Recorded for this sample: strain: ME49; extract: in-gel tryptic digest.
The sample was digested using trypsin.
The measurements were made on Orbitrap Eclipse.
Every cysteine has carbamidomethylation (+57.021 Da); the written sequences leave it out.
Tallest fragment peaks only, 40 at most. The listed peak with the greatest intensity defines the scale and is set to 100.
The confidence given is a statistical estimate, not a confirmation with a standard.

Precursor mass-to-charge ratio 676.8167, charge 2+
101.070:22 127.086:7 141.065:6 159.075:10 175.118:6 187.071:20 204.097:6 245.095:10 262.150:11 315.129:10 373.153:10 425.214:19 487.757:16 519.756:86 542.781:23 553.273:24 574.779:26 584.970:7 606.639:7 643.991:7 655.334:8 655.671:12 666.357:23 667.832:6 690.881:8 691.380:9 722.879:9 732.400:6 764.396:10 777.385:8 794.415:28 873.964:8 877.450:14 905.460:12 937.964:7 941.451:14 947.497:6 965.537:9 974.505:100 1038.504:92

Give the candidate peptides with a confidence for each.
GEQPM(ox)QLQYSR
Posterior probability: 99%

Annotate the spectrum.
101.070 (immonium Q), 159.075 (a2), 175.118 (y1), 187.071 (b2), 245.095 (internal PM(ox)), 262.150 (y2), 315.129 (b3), 373.153 (internal QPM(ox)), 425.214 (y3), 487.757 (y8-CH4SO++), 519.756 (y8++), 553.273 (y4), 574.779 (y9-H2O++), 666.357 (y5), 777.385 (y6-NH3), 794.415 (y6), 877.450 (y7-CH4SO), 941.451 (y7), 974.505 (y8-CH4SO), 1038.504 (y8)

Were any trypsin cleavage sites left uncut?
Count: 0.

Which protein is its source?
Serine-threonine phosophatase 2C (PP2C) (TGME49_231850, A0A125YZ64), residues 228 to 238.

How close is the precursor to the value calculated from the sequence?
The error is -0.1 ppm, given a calculated m/z of 676.8168.